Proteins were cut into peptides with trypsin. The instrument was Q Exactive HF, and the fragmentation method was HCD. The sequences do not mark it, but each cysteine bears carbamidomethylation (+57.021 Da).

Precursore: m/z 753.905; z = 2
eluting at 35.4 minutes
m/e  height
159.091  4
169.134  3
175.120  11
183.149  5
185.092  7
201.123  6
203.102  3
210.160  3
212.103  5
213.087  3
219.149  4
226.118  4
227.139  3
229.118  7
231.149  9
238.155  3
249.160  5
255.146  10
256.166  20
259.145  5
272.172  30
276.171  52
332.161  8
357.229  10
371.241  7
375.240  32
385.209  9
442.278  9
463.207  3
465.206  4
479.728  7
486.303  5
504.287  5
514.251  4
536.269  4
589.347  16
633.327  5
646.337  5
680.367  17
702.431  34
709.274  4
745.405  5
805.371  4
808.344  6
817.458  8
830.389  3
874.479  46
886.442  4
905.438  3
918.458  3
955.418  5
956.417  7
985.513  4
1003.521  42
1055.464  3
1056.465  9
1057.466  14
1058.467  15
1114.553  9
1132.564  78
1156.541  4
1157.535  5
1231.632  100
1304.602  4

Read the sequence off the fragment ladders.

The neutral mass of the precursor (m/z 753.905, 2+) is 1505.795 Da.

In the y series, reading runs from the C-terminus and begins at water plus a proton (19.018):
y1 175.120: +156.102 = R
y2 272.172: +97.052 = P
y3 371.241: +99.069 = V
y4 442.278: +71.037 = A
y5 589.347: +147.069 = F
y6 702.431: +113.084 = L/I
y7 817.458: +115.027 = D
y8 874.479: +57.021 = G
y9 1003.521: +129.042 = E
y10 1132.564: +129.043 = E
y11 1231.632: +99.068 = V
From the final y ion to the whole peptide (MH+): 275.17 = possibly F + K (order not shown)

Here is the b series, read from the N-terminus and starting from a proton (1.007):
b2 276.171: +275.164 = possibly F + K (order not shown)
b3 375.240: +99.069 = V
b4 504.287: +129.047 = E
b5 633.327: +129.040 = E
b7 805.371: +172.044 = possibly D + G (order not shown)
b8 918.458: +113.087 = L/I

Together the steps give <275.164>VEEGDLFAVPR, with each open stretch written as its mass. Any L could be I.

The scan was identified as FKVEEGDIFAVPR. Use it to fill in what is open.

Gap 275.164 -> FK (275.163)
The whole peptide comes to 1505.788 Da, against 1505.795 measured.

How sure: firm
Fragment annotation: 175.120 y1 | 272.172 y2 | 371.241 y3 | 442.278 y4 | 589.347 y5 | 702.431 y6 | 817.458 y7 | 874.479 y8 | 1003.521 y9 | 1132.564 y10 | 1231.632 y11 | 680.367 y12++ | 276.171 b2 | 375.240 b3 | 504.287 b4 | 633.327 b5 | 805.371 b7 | 918.458 b8 | 255.146 y2-NH3 | 985.513 y9-H2O | 1114.553 y10-H2O | 259.145 b2-NH3 | 357.229 b3-H2O | 201.123 internal VE-CO | 229.118 internal VE